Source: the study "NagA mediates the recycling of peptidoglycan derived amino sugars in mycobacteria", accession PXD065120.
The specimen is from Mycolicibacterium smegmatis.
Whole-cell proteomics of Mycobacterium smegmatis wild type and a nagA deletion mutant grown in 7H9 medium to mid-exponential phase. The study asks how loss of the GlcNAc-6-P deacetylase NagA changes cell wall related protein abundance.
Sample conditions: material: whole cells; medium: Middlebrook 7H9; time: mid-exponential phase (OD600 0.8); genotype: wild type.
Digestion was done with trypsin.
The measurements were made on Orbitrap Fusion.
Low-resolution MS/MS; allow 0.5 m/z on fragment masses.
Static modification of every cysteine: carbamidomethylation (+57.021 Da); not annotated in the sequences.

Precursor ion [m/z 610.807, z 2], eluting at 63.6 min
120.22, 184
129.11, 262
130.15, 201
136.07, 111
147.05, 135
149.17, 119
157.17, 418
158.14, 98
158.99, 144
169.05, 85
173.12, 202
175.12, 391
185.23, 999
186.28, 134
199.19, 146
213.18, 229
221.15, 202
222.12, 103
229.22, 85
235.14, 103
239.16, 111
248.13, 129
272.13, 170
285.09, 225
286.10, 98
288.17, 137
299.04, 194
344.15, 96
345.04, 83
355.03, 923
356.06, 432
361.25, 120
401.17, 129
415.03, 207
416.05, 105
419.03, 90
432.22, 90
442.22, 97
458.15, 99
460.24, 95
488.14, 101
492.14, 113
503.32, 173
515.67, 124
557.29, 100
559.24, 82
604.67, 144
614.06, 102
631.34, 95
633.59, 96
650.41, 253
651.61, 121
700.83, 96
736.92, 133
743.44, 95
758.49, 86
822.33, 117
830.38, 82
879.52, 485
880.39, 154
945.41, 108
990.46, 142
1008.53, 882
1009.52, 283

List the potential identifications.
VIEGGDFAAWR
Estimated confidence: 99%

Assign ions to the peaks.
y1 (175.12), y2 (361.25), y3 (432.22), y4 (503.32), y5 (650.41), y7 (822.33), y8 (879.52), y9 (1008.53), b2 (213.18), y1-H2O (157.17), y9-H2O (990.46), a2 (185.23), immonium F (120.22), y5 M+1 (651.61), y8 M+1 (880.39), y9 M+1 (1009.52)

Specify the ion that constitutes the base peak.
The peak at m/z 185.23 is the ion a2, which here means the first 2 residues (VI), charge 1+, minus CO.